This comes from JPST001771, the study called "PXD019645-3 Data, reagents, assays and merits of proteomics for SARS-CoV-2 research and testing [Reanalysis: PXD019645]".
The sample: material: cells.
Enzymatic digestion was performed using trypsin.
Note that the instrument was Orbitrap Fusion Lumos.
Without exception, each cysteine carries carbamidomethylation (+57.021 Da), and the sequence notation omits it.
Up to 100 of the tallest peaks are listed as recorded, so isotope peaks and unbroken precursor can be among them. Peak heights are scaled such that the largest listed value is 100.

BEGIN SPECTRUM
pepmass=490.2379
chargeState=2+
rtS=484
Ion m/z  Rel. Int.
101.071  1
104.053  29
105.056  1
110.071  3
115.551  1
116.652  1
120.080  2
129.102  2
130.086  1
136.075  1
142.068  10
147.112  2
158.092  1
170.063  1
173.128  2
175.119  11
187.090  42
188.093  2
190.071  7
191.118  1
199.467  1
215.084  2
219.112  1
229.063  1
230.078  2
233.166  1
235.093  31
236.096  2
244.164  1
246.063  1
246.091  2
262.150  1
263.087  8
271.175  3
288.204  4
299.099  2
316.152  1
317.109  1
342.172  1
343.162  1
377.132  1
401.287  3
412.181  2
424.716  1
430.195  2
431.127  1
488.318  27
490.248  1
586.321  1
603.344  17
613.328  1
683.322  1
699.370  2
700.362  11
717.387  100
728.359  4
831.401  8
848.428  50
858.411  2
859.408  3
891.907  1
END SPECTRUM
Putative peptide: MMNDSILR
ID confidence: very high, 99%
Molecular formula: C39H70N12O13S2; Theoretical neutral mass: 978.4627 Da; Intensity explained: 75%; Bond coverage: 7 of 7; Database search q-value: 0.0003; Neutral mass: 978.461 Da; Residues whose order the peaks leave open: none
Annotated peaks:
175.12	y1
288.20	y2
401.29	y3
488.32	y4
603.34	y5
717.39	y6
848.43	y7
424.72	y7++
263.09	b2
377.13	b3
158.09	y1-NH3
271.18	y2-NH3
586.32	y5-NH3
699.37	y6-H2O
700.36	y6-NH3
831.40	y7-NH3
235.09	a2
230.08	internal ND
246.09	internal MN
299.10	internal NDS-H2O
316.15	internal DSI
317.11	internal NDS
430.20	internal NDSI
104.05	M immonium
105.06	M immonium isotope
236.10	a2 isotope